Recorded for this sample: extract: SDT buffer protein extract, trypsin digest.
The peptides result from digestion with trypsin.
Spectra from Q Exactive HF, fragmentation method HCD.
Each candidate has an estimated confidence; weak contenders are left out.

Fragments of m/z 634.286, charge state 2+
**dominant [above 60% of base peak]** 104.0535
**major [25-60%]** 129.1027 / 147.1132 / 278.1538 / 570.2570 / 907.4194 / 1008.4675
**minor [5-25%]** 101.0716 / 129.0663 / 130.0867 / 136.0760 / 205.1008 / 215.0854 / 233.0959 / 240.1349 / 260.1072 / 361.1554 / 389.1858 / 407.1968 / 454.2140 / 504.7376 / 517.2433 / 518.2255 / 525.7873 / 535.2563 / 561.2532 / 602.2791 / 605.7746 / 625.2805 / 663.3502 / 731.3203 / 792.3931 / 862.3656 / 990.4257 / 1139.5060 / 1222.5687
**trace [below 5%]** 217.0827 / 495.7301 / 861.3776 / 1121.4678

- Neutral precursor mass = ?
  1266.557 Da [(m/z − 1.00728) × 2].

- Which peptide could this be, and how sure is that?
  GAMTDEKQEMK
Match probability: 0.99

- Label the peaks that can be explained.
  101.0716 (a2+), 104.0535 (immonium M), 129.0663 (b2+), 129.1027 (y1-H2O+), 130.0867 (y1-NH3+), 147.1132 (y1+), 205.1008 (int. MT-CO), 215.0854 (int. MT-H2O), 217.0827 (int. TD), 233.0959 (int. MT), 260.1072 (b3+), 278.1538 (y2+), 361.1554 (b4+), 389.1858 (y3-H2O+), 407.1968 (y3+), 454.2140 (y7++), 495.7301 (y8-H2O++), 504.7376 (y8++), 517.2433 (y4-H2O+), 518.2255 (y4-NH3+), 535.2563 (y4+), 561.2532 (y9-H2O++), 570.2570 (y9++), 605.7746 (y10++), 625.2805 (precursor-H2O++), 663.3502 (y5+), 792.3931 (y6+), 861.3776 (b8+), 907.4194 (y7+), 990.4257 (b9+), 1008.4675 (y8+), 1121.4678 (b10+), 1139.5060 (y9+)